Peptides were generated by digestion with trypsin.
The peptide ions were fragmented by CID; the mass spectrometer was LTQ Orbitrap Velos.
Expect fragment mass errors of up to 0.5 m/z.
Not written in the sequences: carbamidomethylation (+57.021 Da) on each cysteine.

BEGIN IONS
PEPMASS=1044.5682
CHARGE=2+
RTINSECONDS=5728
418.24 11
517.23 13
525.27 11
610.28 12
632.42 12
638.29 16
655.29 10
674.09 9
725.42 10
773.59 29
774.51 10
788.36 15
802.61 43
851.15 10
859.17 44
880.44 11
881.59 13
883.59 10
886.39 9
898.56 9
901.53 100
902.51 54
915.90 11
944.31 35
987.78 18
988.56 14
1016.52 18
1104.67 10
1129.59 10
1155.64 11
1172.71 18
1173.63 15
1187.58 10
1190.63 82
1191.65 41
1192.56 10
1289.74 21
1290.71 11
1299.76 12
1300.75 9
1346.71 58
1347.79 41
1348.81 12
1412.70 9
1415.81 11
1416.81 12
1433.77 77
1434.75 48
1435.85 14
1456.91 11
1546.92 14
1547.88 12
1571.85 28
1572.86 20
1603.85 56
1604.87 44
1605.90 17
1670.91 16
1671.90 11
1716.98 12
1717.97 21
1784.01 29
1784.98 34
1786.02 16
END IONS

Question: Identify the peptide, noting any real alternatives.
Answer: NSGLLGLSGVSSDLRDVISAK 99%

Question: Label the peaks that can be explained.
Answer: {"y8": 901.53, "y11": 1190.63, "y14": 1433.77, "y13": 1346.71, "y16": 1603.85, "y8 isotope": 902.51, "y14 isotope": 1434.75, "y17(2+)": 859.17, "y16 isotope": 1604.87, "y16(2+)": 802.61, "y11 isotope": 1191.65, "y13 isotope": 1347.79, "y19(2+)": 944.31, "b18 isotope": 1784.98, "b18": 1784.01, "b16": 1571.85, "y12": 1289.74, "b16 isotope": 1572.86, "y20(2+)": 987.78, "y9": 1016.52, "b7-NH3": 638.29, "b17": 1670.91, "y7": 788.36, "y15": 1546.92, "y5": 517.23, "y17": 1716.98, "y6": 632.42, "y15 isotope": 1547.88, "y4": 418.24, "b10-H2O": 880.44, "b17 isotope": 1671.90, "y12 isotope": 1290.71, "b6-NH3": 525.27, "b15": 1456.91, "b8-NH3": 725.42, "b13": 1187.58, "b7": 655.29, "y8-H2O or b18-H2O(2+)": 883.59, "b10": 898.56, "y13(2+)": 674.09}